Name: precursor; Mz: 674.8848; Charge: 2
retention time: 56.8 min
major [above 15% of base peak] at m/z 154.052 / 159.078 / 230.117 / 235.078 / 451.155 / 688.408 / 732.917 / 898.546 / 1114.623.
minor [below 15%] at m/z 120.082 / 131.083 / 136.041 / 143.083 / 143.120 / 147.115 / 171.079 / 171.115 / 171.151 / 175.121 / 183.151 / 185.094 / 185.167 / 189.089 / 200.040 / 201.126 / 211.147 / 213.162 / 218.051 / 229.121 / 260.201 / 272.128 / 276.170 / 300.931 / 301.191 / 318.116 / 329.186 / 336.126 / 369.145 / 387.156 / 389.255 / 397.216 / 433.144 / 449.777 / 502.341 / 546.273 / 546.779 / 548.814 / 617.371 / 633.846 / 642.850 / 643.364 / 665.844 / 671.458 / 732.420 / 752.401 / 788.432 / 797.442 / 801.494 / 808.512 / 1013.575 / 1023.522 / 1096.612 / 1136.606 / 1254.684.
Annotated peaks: y(1) +R 175.121, y(2) +T 276.170, y(6) 752.401, y(9) +GS[+27.9949]V 1023.522, y(10) +I 1136.606, b(2) +LV 213.162, a(2) 185.167, imm(F) 120.082
Peptide candidates:
1. LVIGS[+27.9949]VTEFVTR | 0.35
2. something unlisted | 0.65
Observed mass: 1347.755 Da

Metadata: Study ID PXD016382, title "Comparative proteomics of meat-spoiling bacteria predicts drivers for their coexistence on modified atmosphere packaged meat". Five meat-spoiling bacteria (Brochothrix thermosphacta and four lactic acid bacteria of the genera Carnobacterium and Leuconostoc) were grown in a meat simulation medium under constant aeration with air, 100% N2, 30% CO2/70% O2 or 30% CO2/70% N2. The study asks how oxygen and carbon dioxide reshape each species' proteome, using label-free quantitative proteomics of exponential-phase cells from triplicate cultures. The sample: material: bacterial cells; medium: meat simulation medium; time: exponential growth phase. Proteins were subjected to digestion with trypsin. Instrument and fragmentation method: Q Exactive HF-X, HCD.